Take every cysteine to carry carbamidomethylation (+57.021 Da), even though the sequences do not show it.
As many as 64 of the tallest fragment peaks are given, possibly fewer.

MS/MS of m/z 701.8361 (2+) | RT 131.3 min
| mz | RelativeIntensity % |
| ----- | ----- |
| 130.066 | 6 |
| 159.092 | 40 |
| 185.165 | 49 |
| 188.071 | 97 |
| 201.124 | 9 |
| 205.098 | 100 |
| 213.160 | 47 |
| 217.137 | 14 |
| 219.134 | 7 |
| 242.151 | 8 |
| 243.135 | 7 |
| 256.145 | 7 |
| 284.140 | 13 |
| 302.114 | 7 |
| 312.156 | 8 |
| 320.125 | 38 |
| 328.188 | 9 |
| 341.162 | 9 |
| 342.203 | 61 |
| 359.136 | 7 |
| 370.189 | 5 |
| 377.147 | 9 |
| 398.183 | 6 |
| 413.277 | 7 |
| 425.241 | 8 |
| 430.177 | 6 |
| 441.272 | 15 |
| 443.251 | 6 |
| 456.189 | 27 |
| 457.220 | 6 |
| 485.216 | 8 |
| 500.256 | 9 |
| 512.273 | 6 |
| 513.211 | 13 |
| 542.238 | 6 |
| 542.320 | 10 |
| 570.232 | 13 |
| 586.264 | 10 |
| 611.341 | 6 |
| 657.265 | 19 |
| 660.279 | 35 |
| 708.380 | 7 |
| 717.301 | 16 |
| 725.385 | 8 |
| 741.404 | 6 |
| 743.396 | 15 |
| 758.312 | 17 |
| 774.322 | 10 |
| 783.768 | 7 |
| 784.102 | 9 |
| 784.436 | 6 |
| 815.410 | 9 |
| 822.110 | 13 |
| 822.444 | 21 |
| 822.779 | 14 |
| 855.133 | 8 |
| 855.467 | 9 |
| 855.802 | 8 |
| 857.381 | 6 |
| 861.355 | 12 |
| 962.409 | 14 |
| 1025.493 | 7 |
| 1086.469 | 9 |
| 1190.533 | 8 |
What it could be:
  VIEVTSGGPWGDW - 99%
PTMs: none | Formula: C65H91N15O20 | Mass error: +0.8 ppm | Protein's organism: Homo sapiens | Measured neutral mass: 1401.658 Da
Peak annotations:
ion	m/z
y1	205.098
b3	342.203
a2	185.165
b2	213.160
imm W	159.092
y2	320.125
y5	660.279
PWGD internal	456.189
b9-H2O	822.444
y6	717.301
b8	743.396
b4	441.272
y9	962.409
PW internal	284.140
y8	861.355
y7	774.322
b5	542.320
VT internal	201.124
y3	377.147
GPW internal	341.162
b8-H2O	725.385
a4	413.277
IE internal	243.135
y2-H2O	302.114
PW-CO internal	256.145
y3-H2O	359.136
b6-H2O	611.341
GGPW internal	398.183
IEVT internal	443.251

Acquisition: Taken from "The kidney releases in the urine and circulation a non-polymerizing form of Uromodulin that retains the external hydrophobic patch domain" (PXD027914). Sample origin: Homo sapiens. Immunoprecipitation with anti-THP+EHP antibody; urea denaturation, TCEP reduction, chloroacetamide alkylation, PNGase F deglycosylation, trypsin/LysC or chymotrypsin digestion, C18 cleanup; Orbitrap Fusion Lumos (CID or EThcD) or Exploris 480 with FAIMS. Sample conditions: method: Orbitrap Fusion Lumos, chymotrypsin digest, EThcD. For digestion, chymotrypsin was used. Fragmentation type: HCD.